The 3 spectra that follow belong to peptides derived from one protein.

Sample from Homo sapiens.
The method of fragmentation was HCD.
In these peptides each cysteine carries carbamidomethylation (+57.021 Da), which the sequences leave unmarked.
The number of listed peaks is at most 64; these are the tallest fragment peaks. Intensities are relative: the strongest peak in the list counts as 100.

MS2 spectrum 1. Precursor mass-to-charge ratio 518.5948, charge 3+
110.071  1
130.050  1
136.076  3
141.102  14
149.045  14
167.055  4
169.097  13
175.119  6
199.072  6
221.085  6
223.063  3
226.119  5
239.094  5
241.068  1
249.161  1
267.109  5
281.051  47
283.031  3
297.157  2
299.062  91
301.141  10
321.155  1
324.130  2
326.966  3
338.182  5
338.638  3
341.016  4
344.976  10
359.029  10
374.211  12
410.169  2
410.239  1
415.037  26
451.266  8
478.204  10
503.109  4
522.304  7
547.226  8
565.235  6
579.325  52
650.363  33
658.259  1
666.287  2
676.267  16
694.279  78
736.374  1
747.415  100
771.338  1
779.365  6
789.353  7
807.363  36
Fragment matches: y7 = 747.42, b7 = 694.28, y5 = 579.33, b8 = 807.36, y6 = 650.36, b7-H2O = 676.27, internal PA-CO = 141.10, internal PA = 169.10, y7²⁺ = 374.21, b5 = 478.20, y3 = 451.27, b6-H2O = 547.23, y4 = 522.30, b8-H2O = 789.35, a8 = 779.37, b6 = 565.24, y1 = 175.12, y2 = 338.18, b2 = 267.11, internal PAG = 226.12, immonium Y = 136.08, b7-H2O²⁺ = 338.64, internal PAGA = 297.16, b3 = 324.13, a7 = 666.29, immonium H = 110.07, y2-NH3 = 321.16, internal PAGAL = 410.24
ID: HEGPGSELPAGALYR (99%)

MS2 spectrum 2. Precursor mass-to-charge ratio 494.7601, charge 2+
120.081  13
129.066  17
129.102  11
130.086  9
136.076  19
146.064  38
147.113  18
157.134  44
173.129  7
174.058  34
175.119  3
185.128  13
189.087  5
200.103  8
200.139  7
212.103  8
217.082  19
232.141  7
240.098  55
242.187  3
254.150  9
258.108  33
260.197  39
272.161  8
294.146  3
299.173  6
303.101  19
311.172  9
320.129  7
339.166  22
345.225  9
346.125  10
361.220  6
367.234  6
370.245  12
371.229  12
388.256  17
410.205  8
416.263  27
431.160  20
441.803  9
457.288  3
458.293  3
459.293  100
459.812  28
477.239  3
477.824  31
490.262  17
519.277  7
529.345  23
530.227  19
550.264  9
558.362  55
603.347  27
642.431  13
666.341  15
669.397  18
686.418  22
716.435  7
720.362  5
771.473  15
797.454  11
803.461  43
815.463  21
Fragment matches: y4 = 459.29, internal EQ-H2O = 240.10, y5 = 558.36, y2 = 260.20, a1 = 146.06, b1 = 174.06, internal EQ = 258.11, y6 = 686.42, y7 = 815.46, b3 = 431.16, b4 = 530.23, b2 = 303.10, y6-NH3 = 669.40, y1 = 147.11, y3 = 388.26, y3-H2O = 370.25, y3-NH3 = 371.23, y1-H2O = 129.10, y7-H2O = 797.45, y1-NH3 = 130.09, internal AQ = 200.10, internal QVA = 299.17, y2-H2O = 242.19
ID: (ac)-MEQVAQLK (99%)

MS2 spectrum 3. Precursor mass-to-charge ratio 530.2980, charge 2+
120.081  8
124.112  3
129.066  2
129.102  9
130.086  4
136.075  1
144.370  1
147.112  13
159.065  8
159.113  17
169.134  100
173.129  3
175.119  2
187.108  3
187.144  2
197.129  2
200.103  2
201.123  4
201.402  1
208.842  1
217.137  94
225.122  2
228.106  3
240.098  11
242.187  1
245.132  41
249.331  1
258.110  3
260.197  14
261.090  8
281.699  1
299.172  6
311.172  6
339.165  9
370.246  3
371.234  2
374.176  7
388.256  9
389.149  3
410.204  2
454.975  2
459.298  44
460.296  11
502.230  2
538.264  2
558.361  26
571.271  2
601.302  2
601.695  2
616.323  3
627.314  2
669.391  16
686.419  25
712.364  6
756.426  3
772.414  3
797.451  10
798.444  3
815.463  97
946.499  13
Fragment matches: y7 = 815.46, a2 = 217.14, y4 = 459.30, b2 = 245.13, y5 = 558.36, y6 = 686.42, y6-NH3 = 669.39, y2 = 260.20, y1 = 147.11, y8 = 946.50, internal EQ-H2O = 240.10, y7-H2O = 797.45, y3 = 388.26, y1-H2O = 129.10, internal ME = 261.09, b3 = 374.18, internal QVA = 299.17, y1-NH3 = 130.09, y3-H2O = 370.25, internal EQ = 258.11, internal MEQ = 389.15, y7-NH3 = 798.44, b5 = 601.30, y3-NH3 = 371.23, internal AQ = 200.10, b4 = 502.23, y2-H2O = 242.19
ID: LMEQVAQLK (99%)

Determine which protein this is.
Dynactin subunit 1 (DCTN1, Q14203).

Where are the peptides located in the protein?
HEGPGSELPAGALYR (1136-1150), LMEQVAQLK (1185-1193), MEQVAQLK (1186-1193).

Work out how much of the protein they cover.
24 of 1278 residues (2%).